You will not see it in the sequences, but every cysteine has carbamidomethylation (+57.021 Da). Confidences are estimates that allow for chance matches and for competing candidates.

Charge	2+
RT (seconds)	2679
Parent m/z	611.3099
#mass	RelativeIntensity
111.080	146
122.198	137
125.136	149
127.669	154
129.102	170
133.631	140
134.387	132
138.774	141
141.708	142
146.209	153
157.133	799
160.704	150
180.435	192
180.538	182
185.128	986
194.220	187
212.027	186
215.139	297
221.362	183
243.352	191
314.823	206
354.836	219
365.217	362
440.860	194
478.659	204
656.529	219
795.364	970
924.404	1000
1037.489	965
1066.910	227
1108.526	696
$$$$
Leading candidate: IALEWDEAFK
Estimated confidence: 99%
Close rivals: none in contention
Modified residues: none
Molecular formula: C58H84N12O17
Mass error: -2.0 ppm
Intensity explained: 59%
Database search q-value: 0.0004
Protein match: asparagine synthase (glutamine-hydrolyzing) (Fjoh_2251, A5FHN9)
Measured neutral mass: 1220.605 Da
Peak assignments: 365.217 y(3); 795.364 y(6); 924.404 y(7); 1037.489 y(8); 1108.526 y(9); 185.128 b(2); 129.102 y(1)-H2O; 157.133 a(2)

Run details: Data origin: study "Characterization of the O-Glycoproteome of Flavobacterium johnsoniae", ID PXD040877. The sample was prepared from Flavobacterium johnsoniae UW101. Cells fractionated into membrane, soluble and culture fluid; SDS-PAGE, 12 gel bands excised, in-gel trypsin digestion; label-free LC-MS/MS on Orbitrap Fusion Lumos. Conditions of this sample: strain: UW101; extract: SDS-PAGE gel bands, trypsin digest. The digest was prepared with trypsin. Analysis was carried out on Orbitrap Fusion Lumos.